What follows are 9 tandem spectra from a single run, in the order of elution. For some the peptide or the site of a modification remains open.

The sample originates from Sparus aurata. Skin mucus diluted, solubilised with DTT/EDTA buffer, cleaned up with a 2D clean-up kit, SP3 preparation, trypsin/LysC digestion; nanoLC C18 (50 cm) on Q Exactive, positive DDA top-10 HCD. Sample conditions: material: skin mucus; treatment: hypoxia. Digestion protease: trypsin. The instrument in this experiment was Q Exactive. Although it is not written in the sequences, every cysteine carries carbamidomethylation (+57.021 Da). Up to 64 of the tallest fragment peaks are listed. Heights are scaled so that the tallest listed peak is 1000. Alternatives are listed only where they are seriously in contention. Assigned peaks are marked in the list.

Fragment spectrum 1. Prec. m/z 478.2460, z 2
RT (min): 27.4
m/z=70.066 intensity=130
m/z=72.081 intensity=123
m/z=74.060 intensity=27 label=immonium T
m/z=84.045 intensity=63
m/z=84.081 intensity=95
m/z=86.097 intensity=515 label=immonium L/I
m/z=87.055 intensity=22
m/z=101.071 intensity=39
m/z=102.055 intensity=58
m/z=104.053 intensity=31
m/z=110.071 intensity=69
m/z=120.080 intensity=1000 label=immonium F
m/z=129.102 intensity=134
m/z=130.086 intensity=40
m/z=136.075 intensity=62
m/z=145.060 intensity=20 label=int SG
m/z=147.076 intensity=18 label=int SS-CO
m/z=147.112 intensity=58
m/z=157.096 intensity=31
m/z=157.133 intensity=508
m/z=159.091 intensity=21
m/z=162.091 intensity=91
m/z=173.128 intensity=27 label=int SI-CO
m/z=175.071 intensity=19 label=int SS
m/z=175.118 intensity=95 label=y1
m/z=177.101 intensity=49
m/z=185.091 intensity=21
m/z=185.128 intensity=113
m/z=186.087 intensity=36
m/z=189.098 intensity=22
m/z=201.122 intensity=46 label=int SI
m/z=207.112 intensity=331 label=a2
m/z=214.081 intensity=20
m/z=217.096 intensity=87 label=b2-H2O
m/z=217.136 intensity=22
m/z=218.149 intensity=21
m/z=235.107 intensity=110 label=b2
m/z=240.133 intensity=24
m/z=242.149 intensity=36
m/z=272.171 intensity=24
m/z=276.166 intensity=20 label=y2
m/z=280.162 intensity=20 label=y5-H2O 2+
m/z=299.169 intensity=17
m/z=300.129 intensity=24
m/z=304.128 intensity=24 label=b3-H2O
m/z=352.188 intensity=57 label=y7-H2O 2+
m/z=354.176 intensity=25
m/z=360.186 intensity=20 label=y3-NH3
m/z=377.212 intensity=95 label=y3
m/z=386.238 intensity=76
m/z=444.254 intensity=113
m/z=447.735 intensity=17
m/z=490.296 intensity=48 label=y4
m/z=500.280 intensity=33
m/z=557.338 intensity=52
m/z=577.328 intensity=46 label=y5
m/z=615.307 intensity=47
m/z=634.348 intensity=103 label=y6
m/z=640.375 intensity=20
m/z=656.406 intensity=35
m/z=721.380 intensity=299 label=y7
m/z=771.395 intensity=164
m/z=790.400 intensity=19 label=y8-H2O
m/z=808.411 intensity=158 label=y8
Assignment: FSSGSITTR (near certain)
Error: +0.4 ppm
Share of listed intensity explained: 55%
Bond coverage: 8 of 8
Organism: Sparus aurata
Probable second peptide in the scan: AIGVDNPAAK (2+, m/z 478.26): y1 147.11, b2 185.13, y2 218.15, b3 242.15, y4 386.24, y5 500.28, y6 615.31, y8 771.40

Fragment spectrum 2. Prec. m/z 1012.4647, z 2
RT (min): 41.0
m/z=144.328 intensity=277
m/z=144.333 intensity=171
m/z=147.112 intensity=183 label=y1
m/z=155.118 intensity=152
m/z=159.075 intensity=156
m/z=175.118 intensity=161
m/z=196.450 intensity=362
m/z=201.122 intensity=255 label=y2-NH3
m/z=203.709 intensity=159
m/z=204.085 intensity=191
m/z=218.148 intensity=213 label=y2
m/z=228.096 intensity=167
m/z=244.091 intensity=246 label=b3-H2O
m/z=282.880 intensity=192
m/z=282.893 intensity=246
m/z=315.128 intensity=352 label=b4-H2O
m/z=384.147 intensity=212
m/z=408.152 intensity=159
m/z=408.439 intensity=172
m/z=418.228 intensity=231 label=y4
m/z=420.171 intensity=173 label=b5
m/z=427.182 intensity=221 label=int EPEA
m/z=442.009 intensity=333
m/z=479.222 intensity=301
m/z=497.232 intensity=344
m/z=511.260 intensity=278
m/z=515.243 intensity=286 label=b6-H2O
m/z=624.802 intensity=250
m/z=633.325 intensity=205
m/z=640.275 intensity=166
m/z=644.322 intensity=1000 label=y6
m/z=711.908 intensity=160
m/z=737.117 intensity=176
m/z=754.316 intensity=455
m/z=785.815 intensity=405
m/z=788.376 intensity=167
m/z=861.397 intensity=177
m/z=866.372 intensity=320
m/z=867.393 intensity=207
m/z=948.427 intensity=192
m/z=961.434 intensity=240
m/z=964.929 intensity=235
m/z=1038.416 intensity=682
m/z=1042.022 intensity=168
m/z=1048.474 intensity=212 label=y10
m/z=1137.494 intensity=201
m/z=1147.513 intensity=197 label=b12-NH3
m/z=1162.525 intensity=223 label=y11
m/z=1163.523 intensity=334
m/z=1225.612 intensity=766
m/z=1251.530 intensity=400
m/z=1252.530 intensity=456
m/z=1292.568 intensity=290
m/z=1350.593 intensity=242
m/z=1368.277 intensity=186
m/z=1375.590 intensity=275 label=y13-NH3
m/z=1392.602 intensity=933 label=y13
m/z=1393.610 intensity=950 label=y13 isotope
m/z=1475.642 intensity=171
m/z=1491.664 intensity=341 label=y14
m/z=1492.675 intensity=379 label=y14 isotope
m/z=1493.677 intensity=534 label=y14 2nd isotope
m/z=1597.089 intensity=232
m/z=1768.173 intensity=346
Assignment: SSSASLVTENTSSEPEAEAK (very likely)
Error: -4.0 ppm
Share of listed intensity explained: 38%
Bond coverage: 9 of 19
Organism: Sparus aurata

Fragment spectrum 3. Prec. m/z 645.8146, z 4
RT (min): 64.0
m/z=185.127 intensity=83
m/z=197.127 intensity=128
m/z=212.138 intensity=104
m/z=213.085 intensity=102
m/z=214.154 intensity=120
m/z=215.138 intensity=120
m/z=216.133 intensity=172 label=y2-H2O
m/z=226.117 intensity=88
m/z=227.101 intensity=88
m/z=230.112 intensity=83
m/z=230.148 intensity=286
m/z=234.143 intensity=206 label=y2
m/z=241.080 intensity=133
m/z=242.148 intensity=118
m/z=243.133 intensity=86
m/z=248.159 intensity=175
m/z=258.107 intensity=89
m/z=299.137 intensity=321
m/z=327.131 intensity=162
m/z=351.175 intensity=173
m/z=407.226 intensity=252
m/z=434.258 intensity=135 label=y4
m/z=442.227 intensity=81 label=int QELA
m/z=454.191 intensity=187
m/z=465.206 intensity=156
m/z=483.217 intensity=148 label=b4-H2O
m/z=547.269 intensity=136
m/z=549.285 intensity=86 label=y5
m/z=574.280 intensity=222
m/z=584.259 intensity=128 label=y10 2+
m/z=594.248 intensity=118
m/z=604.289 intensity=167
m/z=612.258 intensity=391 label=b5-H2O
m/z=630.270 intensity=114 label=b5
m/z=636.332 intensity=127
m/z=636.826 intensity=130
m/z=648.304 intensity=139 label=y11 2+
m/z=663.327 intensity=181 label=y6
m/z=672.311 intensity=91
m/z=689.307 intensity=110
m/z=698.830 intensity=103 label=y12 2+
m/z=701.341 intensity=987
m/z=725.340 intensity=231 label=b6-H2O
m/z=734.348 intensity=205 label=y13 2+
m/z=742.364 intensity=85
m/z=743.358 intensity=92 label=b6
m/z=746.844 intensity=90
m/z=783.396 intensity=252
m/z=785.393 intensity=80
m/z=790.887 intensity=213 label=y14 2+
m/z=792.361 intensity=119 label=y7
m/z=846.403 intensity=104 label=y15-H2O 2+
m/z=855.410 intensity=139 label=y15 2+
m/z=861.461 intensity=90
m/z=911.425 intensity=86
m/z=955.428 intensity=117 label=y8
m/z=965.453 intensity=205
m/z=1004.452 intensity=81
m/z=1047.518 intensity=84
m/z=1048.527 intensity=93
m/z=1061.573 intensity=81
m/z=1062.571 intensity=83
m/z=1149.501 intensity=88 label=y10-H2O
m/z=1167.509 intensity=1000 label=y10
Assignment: ENKEELQELATKPDYENDSLSK (near certain)
Error: +2.1 ppm
Share of listed intensity explained: 39%
Bond coverage: 14 of 21
Organism: Sparus aurata

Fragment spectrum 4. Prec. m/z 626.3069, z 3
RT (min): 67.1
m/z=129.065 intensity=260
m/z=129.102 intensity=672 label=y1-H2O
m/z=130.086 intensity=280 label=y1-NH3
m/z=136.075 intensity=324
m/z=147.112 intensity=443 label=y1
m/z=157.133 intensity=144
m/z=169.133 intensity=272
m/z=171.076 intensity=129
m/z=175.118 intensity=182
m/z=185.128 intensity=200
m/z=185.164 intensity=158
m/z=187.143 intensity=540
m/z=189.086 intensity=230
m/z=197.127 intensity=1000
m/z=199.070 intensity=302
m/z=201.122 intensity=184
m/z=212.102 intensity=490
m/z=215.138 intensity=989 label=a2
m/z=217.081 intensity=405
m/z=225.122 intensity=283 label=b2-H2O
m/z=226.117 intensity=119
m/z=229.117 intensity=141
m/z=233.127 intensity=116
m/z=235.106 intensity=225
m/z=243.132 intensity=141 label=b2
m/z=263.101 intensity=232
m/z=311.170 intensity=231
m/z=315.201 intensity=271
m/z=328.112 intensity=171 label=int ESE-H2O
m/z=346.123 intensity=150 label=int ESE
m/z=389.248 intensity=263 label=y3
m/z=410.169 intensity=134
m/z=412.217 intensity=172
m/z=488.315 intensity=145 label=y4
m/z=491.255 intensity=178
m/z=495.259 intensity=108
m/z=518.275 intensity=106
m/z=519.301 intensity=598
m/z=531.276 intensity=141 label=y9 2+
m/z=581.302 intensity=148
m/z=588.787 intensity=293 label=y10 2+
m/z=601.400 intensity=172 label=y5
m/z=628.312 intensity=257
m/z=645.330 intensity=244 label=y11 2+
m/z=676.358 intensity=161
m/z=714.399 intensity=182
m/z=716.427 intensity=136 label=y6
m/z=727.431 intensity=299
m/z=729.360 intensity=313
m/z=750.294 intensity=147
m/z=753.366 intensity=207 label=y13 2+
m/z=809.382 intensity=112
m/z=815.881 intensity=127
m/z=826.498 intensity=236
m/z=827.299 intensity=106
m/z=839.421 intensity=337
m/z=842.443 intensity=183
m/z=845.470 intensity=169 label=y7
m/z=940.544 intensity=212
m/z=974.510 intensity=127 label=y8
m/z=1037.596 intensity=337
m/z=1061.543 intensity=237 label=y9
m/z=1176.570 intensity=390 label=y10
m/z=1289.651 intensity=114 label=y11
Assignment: EIESEIDSEEDLVNKK (near certain)
Error: +2.1 ppm
Share of listed intensity explained: 35%
Bond coverage: 12 of 15
Organism: Sparus aurata

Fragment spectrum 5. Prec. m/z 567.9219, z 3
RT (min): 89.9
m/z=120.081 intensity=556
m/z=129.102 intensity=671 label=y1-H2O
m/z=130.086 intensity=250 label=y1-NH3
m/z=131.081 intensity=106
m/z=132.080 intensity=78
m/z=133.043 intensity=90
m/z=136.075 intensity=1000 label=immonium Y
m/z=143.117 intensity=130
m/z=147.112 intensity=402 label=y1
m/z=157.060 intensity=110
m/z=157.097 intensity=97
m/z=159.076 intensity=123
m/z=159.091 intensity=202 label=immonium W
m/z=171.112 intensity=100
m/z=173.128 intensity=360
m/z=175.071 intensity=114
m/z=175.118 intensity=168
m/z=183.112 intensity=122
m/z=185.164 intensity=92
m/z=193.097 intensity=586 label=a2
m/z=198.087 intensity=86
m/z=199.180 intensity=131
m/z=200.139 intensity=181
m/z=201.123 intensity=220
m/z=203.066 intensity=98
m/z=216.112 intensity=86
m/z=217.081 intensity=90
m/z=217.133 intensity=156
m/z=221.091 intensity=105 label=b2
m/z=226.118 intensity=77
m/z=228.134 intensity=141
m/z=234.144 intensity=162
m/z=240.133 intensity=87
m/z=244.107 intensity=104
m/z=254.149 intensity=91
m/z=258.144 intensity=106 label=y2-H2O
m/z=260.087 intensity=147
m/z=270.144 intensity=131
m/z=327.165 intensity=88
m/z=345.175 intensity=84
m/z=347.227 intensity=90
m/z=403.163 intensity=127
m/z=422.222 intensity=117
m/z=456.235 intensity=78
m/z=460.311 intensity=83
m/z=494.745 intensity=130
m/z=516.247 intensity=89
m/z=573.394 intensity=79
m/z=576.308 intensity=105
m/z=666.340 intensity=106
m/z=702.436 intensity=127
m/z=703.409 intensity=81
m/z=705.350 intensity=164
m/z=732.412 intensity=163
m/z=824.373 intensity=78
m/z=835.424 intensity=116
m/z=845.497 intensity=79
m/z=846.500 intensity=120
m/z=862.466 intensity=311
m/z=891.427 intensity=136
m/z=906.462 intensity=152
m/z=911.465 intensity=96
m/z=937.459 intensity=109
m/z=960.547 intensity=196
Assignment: GYGWAEYHADIYEK (toss-up)

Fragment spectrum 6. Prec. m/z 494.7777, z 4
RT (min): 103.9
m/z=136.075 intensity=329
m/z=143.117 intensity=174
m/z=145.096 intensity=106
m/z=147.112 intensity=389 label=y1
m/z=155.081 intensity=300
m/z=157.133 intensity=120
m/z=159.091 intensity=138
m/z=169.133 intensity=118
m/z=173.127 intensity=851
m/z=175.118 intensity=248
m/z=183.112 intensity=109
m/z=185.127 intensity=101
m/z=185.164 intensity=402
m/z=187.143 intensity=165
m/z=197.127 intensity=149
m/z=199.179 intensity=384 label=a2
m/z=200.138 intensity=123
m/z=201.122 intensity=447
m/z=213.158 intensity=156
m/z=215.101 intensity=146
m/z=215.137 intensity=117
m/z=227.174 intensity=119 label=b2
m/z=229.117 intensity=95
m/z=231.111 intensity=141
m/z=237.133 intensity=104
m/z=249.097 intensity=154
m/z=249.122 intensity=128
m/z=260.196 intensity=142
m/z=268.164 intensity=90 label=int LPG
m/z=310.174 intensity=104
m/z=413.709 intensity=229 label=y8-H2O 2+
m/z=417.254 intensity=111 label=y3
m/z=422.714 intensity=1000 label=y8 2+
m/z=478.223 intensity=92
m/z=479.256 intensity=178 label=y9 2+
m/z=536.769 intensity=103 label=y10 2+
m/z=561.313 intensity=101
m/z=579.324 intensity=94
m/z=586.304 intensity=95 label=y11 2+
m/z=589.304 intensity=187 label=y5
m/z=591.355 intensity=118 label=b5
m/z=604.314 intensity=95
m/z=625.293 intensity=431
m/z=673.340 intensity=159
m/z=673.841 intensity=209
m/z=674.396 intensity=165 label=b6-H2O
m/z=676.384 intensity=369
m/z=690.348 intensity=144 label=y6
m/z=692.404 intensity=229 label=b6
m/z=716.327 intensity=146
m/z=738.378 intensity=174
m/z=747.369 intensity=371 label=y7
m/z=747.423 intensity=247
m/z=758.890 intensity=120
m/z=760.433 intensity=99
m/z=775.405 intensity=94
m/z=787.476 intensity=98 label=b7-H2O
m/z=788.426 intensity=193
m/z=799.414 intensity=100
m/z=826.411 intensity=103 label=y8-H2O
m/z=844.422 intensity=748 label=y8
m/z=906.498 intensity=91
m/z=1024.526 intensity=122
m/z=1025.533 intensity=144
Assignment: LLQHVTIVDLPGTGDRNK (likely); alternatively LLQHVTLVDLPGTGDRNK (long shot)

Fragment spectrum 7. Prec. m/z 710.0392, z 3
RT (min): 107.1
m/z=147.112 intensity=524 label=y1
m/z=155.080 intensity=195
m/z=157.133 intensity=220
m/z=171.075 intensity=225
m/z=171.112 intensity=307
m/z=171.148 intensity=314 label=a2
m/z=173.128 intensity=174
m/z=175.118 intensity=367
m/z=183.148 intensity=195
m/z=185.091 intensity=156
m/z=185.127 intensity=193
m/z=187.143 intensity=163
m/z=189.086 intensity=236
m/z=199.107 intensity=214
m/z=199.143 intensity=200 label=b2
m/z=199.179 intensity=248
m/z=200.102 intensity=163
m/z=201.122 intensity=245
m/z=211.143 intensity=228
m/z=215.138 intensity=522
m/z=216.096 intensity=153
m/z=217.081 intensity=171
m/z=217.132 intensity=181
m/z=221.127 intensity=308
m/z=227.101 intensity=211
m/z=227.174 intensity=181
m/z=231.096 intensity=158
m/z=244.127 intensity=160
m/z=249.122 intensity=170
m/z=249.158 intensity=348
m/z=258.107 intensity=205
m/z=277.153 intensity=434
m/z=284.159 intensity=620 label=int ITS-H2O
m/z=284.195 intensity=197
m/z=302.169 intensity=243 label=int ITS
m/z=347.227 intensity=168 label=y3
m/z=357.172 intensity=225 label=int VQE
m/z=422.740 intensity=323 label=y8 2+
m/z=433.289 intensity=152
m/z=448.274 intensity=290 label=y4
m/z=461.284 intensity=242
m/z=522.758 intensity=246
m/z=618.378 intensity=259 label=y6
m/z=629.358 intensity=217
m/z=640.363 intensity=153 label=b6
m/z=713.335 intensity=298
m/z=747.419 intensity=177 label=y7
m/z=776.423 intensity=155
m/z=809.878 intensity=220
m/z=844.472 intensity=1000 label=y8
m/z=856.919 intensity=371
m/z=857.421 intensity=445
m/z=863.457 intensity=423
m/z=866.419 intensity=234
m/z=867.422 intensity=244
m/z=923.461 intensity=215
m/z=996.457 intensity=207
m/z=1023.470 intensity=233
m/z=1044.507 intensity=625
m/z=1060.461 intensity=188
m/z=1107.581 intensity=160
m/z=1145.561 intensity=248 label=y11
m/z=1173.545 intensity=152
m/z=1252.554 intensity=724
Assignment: VVQELALTEGDEPEGITSIK (very likely)
Error: +0.5 ppm
Share of listed intensity explained: 27%
Bond coverage: 9 of 19
Organism: Sparus aurata

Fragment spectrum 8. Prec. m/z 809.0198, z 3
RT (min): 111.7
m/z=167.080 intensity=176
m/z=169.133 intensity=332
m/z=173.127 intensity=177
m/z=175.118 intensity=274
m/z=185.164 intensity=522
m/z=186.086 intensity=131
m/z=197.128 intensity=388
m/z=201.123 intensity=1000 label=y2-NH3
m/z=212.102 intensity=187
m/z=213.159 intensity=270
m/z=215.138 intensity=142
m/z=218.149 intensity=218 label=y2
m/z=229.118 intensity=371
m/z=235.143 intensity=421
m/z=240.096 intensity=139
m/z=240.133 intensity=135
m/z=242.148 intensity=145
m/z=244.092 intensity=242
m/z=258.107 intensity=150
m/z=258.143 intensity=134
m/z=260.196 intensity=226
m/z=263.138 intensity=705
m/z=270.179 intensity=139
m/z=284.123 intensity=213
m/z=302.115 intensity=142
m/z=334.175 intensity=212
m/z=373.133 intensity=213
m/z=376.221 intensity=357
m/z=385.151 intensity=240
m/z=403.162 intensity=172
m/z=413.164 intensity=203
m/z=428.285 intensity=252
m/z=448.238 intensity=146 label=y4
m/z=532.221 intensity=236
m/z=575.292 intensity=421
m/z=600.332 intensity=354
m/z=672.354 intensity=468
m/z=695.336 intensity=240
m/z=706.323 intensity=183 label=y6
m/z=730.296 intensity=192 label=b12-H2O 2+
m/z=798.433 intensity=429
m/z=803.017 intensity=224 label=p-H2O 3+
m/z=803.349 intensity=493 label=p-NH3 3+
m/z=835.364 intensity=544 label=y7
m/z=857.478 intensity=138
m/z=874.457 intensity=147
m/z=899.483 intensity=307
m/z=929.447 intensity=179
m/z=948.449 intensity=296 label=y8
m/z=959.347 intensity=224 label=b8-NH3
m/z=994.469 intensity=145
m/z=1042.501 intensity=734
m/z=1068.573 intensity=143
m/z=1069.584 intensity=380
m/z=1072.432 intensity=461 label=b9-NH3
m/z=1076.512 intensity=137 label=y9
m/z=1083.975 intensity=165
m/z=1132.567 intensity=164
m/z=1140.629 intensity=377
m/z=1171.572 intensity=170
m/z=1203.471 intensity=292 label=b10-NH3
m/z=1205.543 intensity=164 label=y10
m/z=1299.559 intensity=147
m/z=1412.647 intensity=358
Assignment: QMEDDRNSLMEQLEEETEAK (very likely)
Error: -1.9 ppm
Share of listed intensity explained: 26%
Bond coverage: 7 of 19

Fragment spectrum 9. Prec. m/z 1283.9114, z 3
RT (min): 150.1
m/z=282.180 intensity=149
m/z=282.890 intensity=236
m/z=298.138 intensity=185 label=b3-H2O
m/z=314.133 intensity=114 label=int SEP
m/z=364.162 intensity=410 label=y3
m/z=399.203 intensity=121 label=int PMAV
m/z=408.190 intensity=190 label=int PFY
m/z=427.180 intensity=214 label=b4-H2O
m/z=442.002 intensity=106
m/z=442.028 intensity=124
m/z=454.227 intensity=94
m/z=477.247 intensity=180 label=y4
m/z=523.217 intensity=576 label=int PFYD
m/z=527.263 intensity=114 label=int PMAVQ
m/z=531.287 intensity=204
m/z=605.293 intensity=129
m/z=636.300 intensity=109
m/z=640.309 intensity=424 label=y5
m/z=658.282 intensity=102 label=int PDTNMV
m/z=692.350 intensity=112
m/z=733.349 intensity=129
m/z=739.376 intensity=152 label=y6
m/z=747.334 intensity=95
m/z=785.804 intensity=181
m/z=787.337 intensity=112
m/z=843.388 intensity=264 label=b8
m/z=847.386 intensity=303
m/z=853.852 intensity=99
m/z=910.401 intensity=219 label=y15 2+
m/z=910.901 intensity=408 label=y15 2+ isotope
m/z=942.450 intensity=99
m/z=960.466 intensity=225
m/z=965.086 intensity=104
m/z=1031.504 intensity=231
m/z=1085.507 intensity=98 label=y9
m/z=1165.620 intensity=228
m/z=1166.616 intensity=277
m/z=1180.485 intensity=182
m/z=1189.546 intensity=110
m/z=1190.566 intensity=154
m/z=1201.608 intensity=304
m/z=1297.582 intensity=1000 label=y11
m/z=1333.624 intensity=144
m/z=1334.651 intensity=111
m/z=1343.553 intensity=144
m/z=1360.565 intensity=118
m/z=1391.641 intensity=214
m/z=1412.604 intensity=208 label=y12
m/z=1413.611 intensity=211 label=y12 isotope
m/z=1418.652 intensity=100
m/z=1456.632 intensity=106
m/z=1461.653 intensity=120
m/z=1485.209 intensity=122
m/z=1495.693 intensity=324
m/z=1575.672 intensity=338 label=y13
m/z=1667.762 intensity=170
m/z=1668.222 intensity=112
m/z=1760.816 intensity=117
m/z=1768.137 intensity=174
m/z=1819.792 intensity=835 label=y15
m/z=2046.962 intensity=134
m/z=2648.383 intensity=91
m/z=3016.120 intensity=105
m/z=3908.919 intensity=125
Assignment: DLSEPMAVQEMDTSNGVLLPFYDPDTNMVYLCGK (very likely)
Error: -4.4 ppm
Share of listed intensity explained: 49%
Bond coverage: 10 of 33
Organism: Sparus aurata